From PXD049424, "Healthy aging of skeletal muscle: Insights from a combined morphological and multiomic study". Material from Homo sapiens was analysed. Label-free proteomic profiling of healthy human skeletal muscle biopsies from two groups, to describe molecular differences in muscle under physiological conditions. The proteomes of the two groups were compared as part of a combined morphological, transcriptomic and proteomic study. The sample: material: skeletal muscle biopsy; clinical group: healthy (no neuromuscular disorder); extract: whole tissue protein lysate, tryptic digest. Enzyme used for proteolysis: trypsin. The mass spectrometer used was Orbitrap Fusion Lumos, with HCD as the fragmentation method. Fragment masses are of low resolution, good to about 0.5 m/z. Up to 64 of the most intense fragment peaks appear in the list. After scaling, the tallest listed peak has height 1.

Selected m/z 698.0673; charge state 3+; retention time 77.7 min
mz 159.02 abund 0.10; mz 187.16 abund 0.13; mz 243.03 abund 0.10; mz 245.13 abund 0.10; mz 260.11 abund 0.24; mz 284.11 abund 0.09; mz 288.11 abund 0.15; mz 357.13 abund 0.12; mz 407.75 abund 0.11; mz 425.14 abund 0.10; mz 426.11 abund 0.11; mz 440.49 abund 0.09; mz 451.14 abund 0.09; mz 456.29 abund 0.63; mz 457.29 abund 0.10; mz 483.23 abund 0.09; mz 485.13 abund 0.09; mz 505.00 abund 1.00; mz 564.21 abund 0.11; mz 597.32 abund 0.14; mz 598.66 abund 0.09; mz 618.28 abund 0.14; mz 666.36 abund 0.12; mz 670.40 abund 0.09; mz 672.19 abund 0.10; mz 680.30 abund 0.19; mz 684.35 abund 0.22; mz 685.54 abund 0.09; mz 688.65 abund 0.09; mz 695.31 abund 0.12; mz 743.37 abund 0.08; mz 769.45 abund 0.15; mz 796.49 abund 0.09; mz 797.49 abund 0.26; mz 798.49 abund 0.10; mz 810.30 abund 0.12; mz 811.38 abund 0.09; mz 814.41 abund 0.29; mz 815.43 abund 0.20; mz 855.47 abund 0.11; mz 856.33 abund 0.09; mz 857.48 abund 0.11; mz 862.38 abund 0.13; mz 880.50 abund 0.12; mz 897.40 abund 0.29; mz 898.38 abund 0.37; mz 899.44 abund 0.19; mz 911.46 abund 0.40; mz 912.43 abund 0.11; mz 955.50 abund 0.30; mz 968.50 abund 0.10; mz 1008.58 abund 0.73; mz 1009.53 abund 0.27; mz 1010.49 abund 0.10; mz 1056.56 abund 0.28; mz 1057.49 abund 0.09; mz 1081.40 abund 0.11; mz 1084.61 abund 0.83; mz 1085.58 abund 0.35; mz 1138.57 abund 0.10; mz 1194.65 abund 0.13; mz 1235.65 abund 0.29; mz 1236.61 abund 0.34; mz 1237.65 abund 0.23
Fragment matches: 159.02: Imm-W; 260.11: y2; 407.75: y7²⁺; 456.29: y8²⁺; 505.00: y9²⁺; 597.32: b5; 618.28: y5; 666.36: b6-H2O; 684.35: b6; 685.54: b6+i; 688.65: b13²⁺; 769.45: a7; 814.41: y7; 855.47: y16²⁺; 880.50: b8-H2O; 898.38: b8; 899.44: b8+i; 911.46: y8; 912.43: y8+i; 955.50: b9; 1008.58: y9; 1009.53: y9+i; 1084.61: b10; 1085.58: b10+i; 1194.65: y11
Putative peptide: LRLDVSITGEPPPVATWLK
Estimated confidence: very strong, 99%
Chemical formula: C97H158N24O27
Precursor mass error: +3.5 ppm
Share of listed intensity explained: 58%
Protein's organism: Homo sapiens
Residues whose order the peaks leave open: L1-L3, D4-V5, I7-T8, A15-W17, L18-K19